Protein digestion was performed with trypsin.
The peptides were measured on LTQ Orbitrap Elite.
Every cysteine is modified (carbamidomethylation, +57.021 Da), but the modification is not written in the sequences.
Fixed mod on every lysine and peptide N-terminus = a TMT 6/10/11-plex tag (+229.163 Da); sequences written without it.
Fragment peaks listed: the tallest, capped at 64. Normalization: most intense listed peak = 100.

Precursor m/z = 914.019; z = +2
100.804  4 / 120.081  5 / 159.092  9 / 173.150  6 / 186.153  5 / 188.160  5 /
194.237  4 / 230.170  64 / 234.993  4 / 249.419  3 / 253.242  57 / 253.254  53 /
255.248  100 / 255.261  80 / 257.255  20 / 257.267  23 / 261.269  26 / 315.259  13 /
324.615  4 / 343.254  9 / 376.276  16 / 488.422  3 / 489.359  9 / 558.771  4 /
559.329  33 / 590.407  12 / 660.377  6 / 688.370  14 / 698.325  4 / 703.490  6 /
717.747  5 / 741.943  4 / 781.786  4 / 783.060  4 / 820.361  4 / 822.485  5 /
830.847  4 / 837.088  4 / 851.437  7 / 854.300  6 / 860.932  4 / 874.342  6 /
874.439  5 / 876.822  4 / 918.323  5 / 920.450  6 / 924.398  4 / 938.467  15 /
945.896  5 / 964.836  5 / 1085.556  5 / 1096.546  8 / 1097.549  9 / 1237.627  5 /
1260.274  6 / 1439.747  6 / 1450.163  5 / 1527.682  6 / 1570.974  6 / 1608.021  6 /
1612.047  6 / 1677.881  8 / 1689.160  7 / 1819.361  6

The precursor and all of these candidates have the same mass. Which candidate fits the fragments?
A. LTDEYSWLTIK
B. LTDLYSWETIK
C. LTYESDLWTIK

Candidate A. Per candidate, the matched b and y ions number 10 for A, 6 for B and 6 for C.

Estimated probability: 99%
Peaks accounted for: [(376.28, "y1 +K"), (489.36, "y2 +I"), (590.41, "y3 +T"), (703.49, "y4 +L"), (343.25, "b1 +L"), (559.33, "b3 +TD"), (688.37, "b4 +E"), (851.44, "b5 +Y"), (938.47, "b6 +S"), (1237.63, "b8 +WL"), (920.45, "b6-H2O"), (315.26, "a1"), (660.38, "a4"), (159.09, "W immonium"), (230.17, "whole tag")]